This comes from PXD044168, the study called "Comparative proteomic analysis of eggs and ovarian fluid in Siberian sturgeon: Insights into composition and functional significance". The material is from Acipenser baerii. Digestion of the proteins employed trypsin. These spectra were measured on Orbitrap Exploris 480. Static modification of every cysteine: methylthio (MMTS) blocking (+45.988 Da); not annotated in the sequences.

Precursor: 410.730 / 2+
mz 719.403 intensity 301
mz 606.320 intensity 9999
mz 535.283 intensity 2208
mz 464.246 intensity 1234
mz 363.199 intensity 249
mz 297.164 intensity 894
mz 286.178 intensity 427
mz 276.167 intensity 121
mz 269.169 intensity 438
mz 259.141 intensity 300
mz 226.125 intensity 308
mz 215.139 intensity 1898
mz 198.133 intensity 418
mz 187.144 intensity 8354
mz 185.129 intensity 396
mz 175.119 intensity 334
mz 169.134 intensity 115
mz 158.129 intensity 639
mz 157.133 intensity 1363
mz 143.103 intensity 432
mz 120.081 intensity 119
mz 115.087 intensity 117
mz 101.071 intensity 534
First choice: TLAATSTR 99%
Formula: C33H61N11O13; Backbone bonds with an ion: 7 of 7; From protein: Vitellogenin (EOD39_12989, A0A662YPP2); Position in protein: 1303-1310; Measured neutral mass: 819.445 Da; Specificity: one end was not made by the enzyme; Order taken from the database: none
Peak annotations:
- int(LA-CO), 157.133
- y1, 175.119
- int(LA), 185.129
- a2, 187.144
- b2, 215.139
- y2-NH3, 259.141
- y2, 276.167
- b3, 286.178
- y3, 363.199
- y4, 464.246
- y5, 535.283
- y6, 606.320
- y7, 719.403